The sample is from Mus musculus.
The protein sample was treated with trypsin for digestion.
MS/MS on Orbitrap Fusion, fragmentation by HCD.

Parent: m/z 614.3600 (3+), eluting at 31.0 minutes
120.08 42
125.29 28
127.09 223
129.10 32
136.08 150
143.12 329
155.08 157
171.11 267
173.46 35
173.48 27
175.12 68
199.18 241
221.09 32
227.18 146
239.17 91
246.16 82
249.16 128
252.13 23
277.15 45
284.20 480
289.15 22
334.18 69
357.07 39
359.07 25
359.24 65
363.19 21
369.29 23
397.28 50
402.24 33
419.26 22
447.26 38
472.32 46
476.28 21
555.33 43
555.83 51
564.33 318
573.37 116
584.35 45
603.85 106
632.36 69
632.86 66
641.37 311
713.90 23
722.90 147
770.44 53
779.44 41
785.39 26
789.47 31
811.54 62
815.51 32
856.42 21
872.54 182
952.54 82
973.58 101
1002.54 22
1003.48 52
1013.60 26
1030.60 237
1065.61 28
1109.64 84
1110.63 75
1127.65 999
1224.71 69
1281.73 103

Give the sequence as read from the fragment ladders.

With m/z 614.3600 and charge 3+, the precursor has a neutral mass of 1840.058 Da.

y series, reading in from the C-terminus, initial value water plus a proton (19.018):
y1 175.12: +156.10 = R
y2 246.16: +71.04 = A
y3 359.24: +113.08 = L/I
y5 573.37: +214.13 = possibly L/I + T (order not shown)
y(n) 815.51: +242.14 = possibly E + L/I, or K + N (order not shown)
y(n) 872.54: +57.03 = G
y(n) 973.58: +101.04 = T
y(n) 1030.60: +57.02 = G
y(n) 1127.65: +97.05 = P
y(n) 1224.71: +97.06 = P
y(n) 1281.73: +57.02 = G
Gap between the last y ion and the whole peptide (MH+): 559.34 = a stretch that the mass alone does not identify

The b ions, taken from the N-terminus, build up from a proton (1.007):
b2 171.11: +170.10 = possibly A + V, or G + L/I (order not shown)
b3 284.20: +113.09 = L/I
b4 397.28: +113.08 = L/I

From b 397.28, y 1281.73 and the neutral mass: 163.06 = Y

Combined: <170.10>LLYGPPGTG<242.14><214.13>LAR. These steps give only the mass of each gap. I and L are not distinguished.

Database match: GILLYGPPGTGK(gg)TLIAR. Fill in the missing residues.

GI accounts for the 170.10 gap (calc. 170.106).
K(gg) accounts for the 242.14 gap (calc. 242.138).
TL accounts for the 214.13 gap (calc. 214.132).
Its calculated mass is 1840.057 Da, and the precursor gives 1840.058.

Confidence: 0.99
Fragment annotation:
- y10, 1127.65
- b3, 284.20
- a2, 143.12
- y10^2+, 564.33
- y12^2+, 641.37
- b2, 171.11
- internal IL-CO, 199.18
- y9, 1030.60
- internal GP-CO, 127.09
- y7, 872.54
- internal GP, 155.08
- imm. Y, 136.08
- y13^2+, 722.90
- internal IL, 227.18
- internal LY-CO, 249.16
- y5, 573.37
- y11-H2O^2+, 603.85
- y12, 1281.73
- y8, 973.58
- y10-H2O, 1109.64
- y2, 246.16
- y10-NH3, 1110.63
- internal LYG, 334.18
- y12-H2O^2+, 632.36
- y11, 1224.71
- y1, 175.12
- y12-NH3^2+, 632.86
- y3, 359.24
- y14-H2O^2+, 770.44
- y10-H2O^2+ iso1, 555.83
- b4, 397.28
- internal LY, 277.15
- y10-H2O^2+, 555.33
- y14^2+, 779.44
- internal LLYG, 447.26
- y6, 815.51
- internal YG, 221.09
- a4, 369.29
- y13-H2O^2+, 713.90
- internal GPP, 252.13